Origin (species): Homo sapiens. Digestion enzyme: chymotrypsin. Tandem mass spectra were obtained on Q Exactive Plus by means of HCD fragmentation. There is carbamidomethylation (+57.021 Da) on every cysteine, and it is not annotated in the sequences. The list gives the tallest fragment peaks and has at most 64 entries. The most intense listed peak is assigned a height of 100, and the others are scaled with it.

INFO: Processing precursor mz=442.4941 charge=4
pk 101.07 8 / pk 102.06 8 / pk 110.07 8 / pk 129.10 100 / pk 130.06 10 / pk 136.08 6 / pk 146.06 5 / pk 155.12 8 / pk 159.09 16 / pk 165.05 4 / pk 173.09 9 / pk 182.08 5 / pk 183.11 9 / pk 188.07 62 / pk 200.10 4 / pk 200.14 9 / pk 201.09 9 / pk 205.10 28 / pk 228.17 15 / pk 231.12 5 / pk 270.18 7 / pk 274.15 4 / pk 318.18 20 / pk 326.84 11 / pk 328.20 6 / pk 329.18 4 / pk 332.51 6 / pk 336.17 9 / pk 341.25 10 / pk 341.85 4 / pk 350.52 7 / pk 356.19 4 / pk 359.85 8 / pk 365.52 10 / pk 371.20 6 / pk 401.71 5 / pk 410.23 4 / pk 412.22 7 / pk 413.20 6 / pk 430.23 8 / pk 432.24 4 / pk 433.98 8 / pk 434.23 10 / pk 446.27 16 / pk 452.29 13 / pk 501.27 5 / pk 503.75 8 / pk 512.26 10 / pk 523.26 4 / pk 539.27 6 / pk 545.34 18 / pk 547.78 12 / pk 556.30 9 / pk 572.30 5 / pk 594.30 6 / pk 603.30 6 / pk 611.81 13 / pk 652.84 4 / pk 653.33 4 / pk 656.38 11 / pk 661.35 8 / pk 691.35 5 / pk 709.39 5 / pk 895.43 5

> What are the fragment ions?
205.10 y1+ +W | 318.18 y2+ +I | 446.27 y3+ +K | 545.34 y4+ +V | 200.14 b2+ +KA | 329.18 b3+ +E | 430.23 b4+ +T | 501.27 b5+ +A | 572.30 b6+ +A | 512.26 b10++ | 341.85 b10+++ | 547.78 b11++ +A | 365.52 b11+++ | 611.81 b12++ +Q | 661.35 b13++ +V | 656.38 y5-NH3+ | 183.11 b2-NH3+ | 412.22 b4-H2O+ | 413.20 b4-NH3+ | 503.75 b10-NH3++ | 539.27 b11-NH3++ | 603.30 b12-NH3++ | 652.84 b13-NH3++ | 341.25 int. VKI | 101.07 imm Q | 102.06 imm E | 110.07 imm H | 159.09 imm W

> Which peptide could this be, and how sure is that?
KAETAAKHGEAQVKIW
Chance of being right: 99%
Other candidates: none in contention

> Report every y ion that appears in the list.
y1, y2, y3 and y4.

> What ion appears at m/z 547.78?
Peak m/z 547.78 -> b11++: the first 11 residues (KAETAAKHGEA), charge 2+.

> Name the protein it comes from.
Probable phosphoglycerate mutase 4 (PGAM4, Q8N0Y7), residues 100 to 115 (shared; other genes: 1).

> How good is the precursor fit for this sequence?
Using the theoretical m/z of 442.4942, one obtains an error of -0.1 ppm.